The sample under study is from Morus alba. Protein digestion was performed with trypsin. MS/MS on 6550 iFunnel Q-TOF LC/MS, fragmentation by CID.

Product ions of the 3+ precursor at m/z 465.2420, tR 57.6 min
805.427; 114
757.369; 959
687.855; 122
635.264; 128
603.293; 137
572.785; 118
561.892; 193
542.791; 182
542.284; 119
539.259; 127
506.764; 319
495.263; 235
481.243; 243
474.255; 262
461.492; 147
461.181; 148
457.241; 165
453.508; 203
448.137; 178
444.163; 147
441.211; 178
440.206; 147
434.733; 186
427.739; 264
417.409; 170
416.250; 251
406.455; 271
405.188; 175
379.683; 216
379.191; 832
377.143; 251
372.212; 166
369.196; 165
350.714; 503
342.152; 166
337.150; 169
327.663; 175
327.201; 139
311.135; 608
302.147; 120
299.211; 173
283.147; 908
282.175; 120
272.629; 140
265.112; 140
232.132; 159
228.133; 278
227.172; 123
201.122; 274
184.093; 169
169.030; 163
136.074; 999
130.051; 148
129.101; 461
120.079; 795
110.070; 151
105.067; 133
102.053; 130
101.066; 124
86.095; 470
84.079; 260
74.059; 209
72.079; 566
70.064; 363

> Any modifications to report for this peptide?
No, there is none to report.

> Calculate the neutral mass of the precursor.
Multiplying (m/z − 1.00728) by 3 gives a neutral mass of 1392.704 Da.

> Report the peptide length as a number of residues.
13 residues.

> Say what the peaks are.
369.196 -> y3+ | 603.293 -> y5+ | 302.147 -> y5++ | 757.369 -> y7+ | 379.191 -> y7++ | 506.764 -> y10++ | 542.284 -> y11++ | 311.135 -> b2+ | 481.243 -> b4+ | 572.785 -> b11-H2O++ | 283.147 -> a2+ | 228.133 -> internal AVG | 327.201 -> internal AVGV | 342.152 -> internal FHG | 70.064 -> P immonium | 72.079 -> V immonium | 110.070 -> H immonium | 120.079 -> F immonium | 136.074 -> Y immonium

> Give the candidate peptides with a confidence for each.
YFAVGVPGSFHGR - 0.99

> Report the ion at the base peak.
The ion at m/z 136.074 is Y immonium, corresponding to the immonium ion of tyrosine.

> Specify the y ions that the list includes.
y3, y5, y7, y10 and y11.